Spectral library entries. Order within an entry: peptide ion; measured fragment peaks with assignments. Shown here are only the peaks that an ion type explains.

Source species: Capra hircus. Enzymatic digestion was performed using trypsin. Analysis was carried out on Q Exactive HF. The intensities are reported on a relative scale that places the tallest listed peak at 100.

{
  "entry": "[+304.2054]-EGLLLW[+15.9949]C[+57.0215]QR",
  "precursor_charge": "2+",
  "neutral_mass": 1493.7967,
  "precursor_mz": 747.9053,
  "mz_values": [891.446, 831.530, 830.524, 778.369, 717.444, 665.285, 604.355, 576.359, 491.275, 463.208, 446.180, 434.252, 286.155, 175.119, 158.093, 133.044, 112.087, 102.055],
  "intensity_values": [26, 28, 28, 31, 58, 35, 60, 35, 50, 16, 28, 53, 22, 100, 22, 28, 22, 19],
  "ann": ["y6", "b5 iso1", "b5", "y5", "b4", "y4", "b3", "a3", "b2", "y3", "y3-NH3", "b1", "y2-NH3", "y1", "y1-NH3", "imm. C(cam)", "imm. R-NH3", "imm. E"]
}
ID confidence: 90%

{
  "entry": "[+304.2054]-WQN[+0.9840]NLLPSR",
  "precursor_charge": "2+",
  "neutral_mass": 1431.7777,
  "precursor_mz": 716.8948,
  "mz_values": [961.498, 942.497, 925.473, 924.495, 848.416, 814.441, 797.419, 734.368, 699.415, 682.388, 619.346, 585.373, 491.289, 472.291, 463.295, 455.268, 359.204, 343.162, 342.176, 341.193, 305.212, 245.125, 230.078, 228.134, 185.093, 175.119, 158.093, 157.097, 112.087, 101.071],
  "intensity_values": [7, 16, 9, 4, 13, 44, 7, 8, 100, 10, 8, 9, 10, 11, 4, 4, 29, 6, 40, 5, 6, 7, 7, 5, 5, 33, 4, 6, 9, 4],
  "ann": ["b5", "y8", "y8-NH3", "y8-H2O", "b4", "y7", "y7-NH3", "b3", "y6", "y6-NH3", "b2", "y5", "b1", "y4", "a1", "y4-NH3", "y3", "int(N[+0.9840]NL)", "y3-NH3", "y3-H2O", "intact tag", "y2-NH3", "int(N[+0.9840]N)", "y4-NH3++", "int(PS)", "y1", "y1-NH3", "int(PS-CO)", "imm. R-NH3", "imm. Q"]
}
ID confidence: 98%

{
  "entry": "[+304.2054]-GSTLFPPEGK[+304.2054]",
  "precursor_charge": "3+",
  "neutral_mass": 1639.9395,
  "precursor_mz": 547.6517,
  "mz_values": [831.478, 810.463, 782.465, 734.432, 663.394, 645.385, 637.379, 635.402, 619.368, 550.311, 532.300, 522.317, 508.341, 451.315, 449.263, 416.246, 367.720, 362.230, 305.208],
  "intensity_values": [23, 23, 20, 81, 87, 29, 45, 37, 24, 100, 66, 22, 77, 92, 29, 81, 84, 27, 47],
  "ann": ["y5", "b5", "a5", "y4", "b4", "b4-H2O", "y3", "a4", "y3-H2O", "b3", "b3-H2O", "a3", "y2", "y1", "b2", "y5++", "y4++", "b1", "intact tag"]
}
ID confidence: 99%